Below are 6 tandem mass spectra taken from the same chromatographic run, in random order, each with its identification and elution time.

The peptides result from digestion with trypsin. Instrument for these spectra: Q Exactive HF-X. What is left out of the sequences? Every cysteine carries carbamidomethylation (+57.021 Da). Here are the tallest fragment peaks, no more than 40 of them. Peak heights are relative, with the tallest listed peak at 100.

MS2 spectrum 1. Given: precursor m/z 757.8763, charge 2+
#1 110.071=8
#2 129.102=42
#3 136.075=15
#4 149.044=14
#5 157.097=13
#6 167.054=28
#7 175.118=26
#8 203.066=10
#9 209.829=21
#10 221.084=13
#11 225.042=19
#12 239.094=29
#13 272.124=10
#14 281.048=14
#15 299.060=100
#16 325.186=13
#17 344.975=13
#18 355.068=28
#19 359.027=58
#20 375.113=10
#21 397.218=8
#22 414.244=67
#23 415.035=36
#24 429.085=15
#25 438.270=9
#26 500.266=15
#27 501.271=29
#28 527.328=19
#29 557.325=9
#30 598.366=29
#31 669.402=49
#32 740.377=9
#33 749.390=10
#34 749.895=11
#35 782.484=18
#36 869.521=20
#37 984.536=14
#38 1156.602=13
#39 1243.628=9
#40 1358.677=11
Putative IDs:
  GVDSGDDSLAALPAAR - 99%
Peak identities: [(129.102, "a2"), (157.097, "b2"), (175.118, "y1"), (272.124, "b3"), (375.113, "internal DSGD"), (397.218, "y4-NH3"), (414.244, "y4"), (527.328, "y5"), (598.366, "y6"), (669.402, "y7"), (782.484, "y8"), (869.521, "y9"), (984.536, "y10"), (1156.602, "y12"), (1243.628, "y13")]
Eluted at 37.8 min

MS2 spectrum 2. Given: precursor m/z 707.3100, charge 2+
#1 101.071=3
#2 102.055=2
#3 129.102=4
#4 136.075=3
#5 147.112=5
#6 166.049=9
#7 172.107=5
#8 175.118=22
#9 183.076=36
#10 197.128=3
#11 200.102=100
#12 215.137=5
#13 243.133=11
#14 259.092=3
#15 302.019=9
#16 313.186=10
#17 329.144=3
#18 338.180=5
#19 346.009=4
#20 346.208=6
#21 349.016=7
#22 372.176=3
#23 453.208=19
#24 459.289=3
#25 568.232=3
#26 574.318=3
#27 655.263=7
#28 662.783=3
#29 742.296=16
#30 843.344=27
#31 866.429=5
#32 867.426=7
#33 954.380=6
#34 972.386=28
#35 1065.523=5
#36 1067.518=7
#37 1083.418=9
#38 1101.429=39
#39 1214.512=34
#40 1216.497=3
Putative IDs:
  AQIEETSSDYDR - 99%
Peak identities: [(101.071, "imm. Q"), (102.055, "imm. E"), (136.075, "imm. Y"), (172.107, "a2"), (175.118, "y1"), (183.076, "b2-NH3"), (200.102, "b2"), (215.137, "internal IE-CO"), (243.133, "internal IE"), (259.092, "internal EE"), (313.186, "b3"), (372.176, "internal IEE"), (453.208, "y3"), (568.232, "y4"), (655.263, "y5"), (662.783, "y11-H2O²⁺"), (742.296, "y6"), (843.344, "y7"), (954.380, "y8-H2O"), (972.386, "y8"), (1083.418, "y9-H2O"), (1101.429, "y9"), (1214.512, "y10")]
Eluted at 24.8 min

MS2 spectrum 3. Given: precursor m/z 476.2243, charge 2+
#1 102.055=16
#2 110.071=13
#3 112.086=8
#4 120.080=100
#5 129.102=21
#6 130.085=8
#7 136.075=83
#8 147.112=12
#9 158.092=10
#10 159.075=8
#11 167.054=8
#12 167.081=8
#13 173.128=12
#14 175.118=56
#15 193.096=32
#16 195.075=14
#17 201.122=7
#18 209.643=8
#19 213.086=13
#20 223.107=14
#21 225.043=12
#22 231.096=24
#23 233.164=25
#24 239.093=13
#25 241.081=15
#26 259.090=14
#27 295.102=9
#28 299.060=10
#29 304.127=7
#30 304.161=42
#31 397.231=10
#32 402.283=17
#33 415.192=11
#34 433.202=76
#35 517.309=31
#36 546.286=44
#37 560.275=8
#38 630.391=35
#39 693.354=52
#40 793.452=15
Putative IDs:
  EEFIEER - 98%
Peak identities: [(102.055, "a1"), (112.086, "imm. R-NH3"), (120.080, "imm. F"), (158.092, "y1-NH3"), (175.118, "y1"), (231.096, "a2"), (241.081, "b2-H2O"), (259.090, "b2"), (304.161, "y2"), (415.192, "y3-H2O"), (433.202, "y3"), (546.286, "y4"), (693.354, "y5")]
Eluted at 30.0 min

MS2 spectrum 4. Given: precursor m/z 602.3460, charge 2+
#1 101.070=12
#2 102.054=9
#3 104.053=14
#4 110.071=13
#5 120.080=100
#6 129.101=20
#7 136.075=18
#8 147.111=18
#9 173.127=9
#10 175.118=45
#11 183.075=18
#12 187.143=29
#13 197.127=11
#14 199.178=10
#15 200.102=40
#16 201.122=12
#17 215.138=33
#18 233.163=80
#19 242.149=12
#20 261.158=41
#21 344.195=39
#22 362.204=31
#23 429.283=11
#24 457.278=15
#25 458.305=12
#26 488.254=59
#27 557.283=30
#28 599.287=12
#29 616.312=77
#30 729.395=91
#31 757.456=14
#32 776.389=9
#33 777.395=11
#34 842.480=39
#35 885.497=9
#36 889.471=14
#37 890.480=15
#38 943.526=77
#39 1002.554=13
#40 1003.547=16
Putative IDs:
  FLTLLQGNAAR - 99%
Peak identities: [(101.070, "imm. Q"), (120.080, "imm. F"), (175.118, "y1"), (187.143, "internal LT-CO"), (197.127, "internal LT-H2O"), (215.138, "internal LT"), (233.163, "a2"), (242.149, "internal LQ"), (261.158, "b2"), (344.195, "b3-H2O"), (362.204, "b3"), (457.278, "b4-H2O"), (488.254, "y5"), (599.287, "y6-NH3"), (616.312, "y6"), (729.395, "y7"), (842.480, "y8"), (943.526, "y9")]
Eluted at 43.5 min

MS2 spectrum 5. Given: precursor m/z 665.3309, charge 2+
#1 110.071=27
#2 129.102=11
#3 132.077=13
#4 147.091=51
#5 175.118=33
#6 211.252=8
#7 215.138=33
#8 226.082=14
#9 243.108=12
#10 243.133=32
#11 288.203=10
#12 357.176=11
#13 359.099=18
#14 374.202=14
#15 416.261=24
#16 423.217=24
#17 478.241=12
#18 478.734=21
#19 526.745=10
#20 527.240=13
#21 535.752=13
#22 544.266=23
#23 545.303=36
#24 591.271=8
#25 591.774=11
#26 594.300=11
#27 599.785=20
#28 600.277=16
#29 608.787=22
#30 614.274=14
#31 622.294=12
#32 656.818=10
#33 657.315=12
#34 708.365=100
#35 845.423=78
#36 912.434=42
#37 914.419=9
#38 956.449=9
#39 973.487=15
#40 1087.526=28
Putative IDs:
  IENQHYEQIR - 99%
Peak identities: [(110.071, "imm. H"), (175.118, "y1"), (215.138, "a2"), (243.108, "internal NQ"), (243.133, "b2"), (288.203, "y2"), (357.176, "b3"), (416.261, "y3"), (423.217, "y6²⁺"), (478.241, "y7-H2O²⁺"), (478.734, "y7-NH3²⁺"), (535.752, "y8-NH3²⁺"), (544.266, "y8²⁺"), (545.303, "y4"), (594.300, "a5"), (599.785, "y9-H2O²⁺"), (600.277, "y9-NH3²⁺"), (608.787, "y9²⁺"), (622.294, "b5"), (656.818, "p-NH3²⁺"), (657.315, "p-NH3²⁺+i"), (708.365, "y5"), (845.423, "y6"), (956.449, "y7-NH3"), (973.487, "y7"), (1087.526, "y8")]
Eluted at 21.9 min

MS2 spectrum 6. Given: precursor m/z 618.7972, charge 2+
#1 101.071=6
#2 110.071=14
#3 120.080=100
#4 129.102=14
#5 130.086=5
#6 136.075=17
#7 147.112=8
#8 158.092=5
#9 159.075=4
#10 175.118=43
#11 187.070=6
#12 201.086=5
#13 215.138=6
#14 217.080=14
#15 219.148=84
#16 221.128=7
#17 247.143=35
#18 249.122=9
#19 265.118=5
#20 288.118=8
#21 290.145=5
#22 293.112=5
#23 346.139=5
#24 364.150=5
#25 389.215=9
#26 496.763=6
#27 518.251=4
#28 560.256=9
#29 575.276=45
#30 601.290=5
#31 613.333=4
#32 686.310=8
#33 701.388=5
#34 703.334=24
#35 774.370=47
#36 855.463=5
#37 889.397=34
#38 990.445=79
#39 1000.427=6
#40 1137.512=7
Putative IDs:
  VFTDAQGEVDR - 99%
Peak identities: [(101.071, "imm. Q"), (120.080, "imm. F"), (158.092, "y1-NH3"), (159.075, "internal DA-CO"), (175.118, "y1"), (187.070, "internal DA"), (217.080, "internal TD"), (219.148, "a2"), (221.128, "internal FT-CO"), (247.143, "b2"), (249.122, "internal FT"), (288.118, "internal TDA"), (290.145, "y2"), (346.139, "internal FTD-H2O"), (364.150, "internal FTD"), (389.215, "y3"), (518.251, "y4"), (560.256, "y10-H2O²⁺"), (575.276, "y5"), (686.310, "y6-NH3"), (703.334, "y6"), (774.370, "y7"), (889.397, "y8"), (990.445, "y9"), (1137.512, "y10")]
Eluted at 27.9 min